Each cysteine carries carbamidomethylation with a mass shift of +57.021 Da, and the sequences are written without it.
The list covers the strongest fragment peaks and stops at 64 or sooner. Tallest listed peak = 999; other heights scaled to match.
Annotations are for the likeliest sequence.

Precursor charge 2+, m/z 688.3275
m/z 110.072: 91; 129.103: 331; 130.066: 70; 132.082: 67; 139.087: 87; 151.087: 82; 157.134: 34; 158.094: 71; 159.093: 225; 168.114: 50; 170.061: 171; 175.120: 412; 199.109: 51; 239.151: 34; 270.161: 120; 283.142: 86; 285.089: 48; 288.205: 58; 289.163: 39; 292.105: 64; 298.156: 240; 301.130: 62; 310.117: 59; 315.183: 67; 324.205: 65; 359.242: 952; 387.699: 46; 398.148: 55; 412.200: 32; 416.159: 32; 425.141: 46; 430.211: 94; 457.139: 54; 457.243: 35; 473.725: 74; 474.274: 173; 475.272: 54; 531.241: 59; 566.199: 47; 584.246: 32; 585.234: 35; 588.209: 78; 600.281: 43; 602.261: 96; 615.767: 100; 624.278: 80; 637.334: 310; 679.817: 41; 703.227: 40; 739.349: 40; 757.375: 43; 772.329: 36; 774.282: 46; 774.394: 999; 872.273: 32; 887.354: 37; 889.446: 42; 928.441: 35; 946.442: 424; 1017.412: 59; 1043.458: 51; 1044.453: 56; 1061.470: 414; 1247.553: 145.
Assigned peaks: [(175.120, "y1"), (288.205, "y2"), (359.242, "y3"), (474.274, "y4"), (637.334, "y5"), (774.394, "y6"), (387.699, "y6 2+"), (946.442, "y8"), (473.725, "y8 2+"), (1061.470, "y9"), (531.241, "y9 2+"), (1247.553, "y10"), (624.278, "y10 2+"), (315.183, "b2"), (430.211, "b3"), (602.261, "b5"), (1017.412, "b8"), (158.094, "y1-NH3"), (457.243, "y4-NH3"), (928.441, "y8-H2O"), (1043.458, "y9-H2O"), (1044.453, "y9-NH3"), (615.767, "y10-NH3 2+"), (298.156, "b2-NH3"), (412.200, "b3-H2O"), (584.246, "b5-H2O"), (585.234, "b5-NH3"), (679.817, "precursor-NH3 2+"), (301.130, "int(HY)"), (310.117, "int(GDH)"), (416.159, "int(DHY)"), (425.141, "int(DGDH)"), (110.072, "H immonium"), (159.093, "W immonium")]
Proposed peptides:
1. KWDGDHYDALR [99%]
Formula: C61H86N18O19; Precursor mass error: +6.4 ppm; Source protein: WD and tetratricopeptide repeats protein 1 (WDTC1, Q8N5D0); Species: Homo sapiens; Precursor neutral mass: 1374.640 Da; Residues whose order the peaks leave open: G4-D5

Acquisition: Sample organism: Homo sapiens. Protease for the digest: trypsin. Ion dissociation was performed by HCD.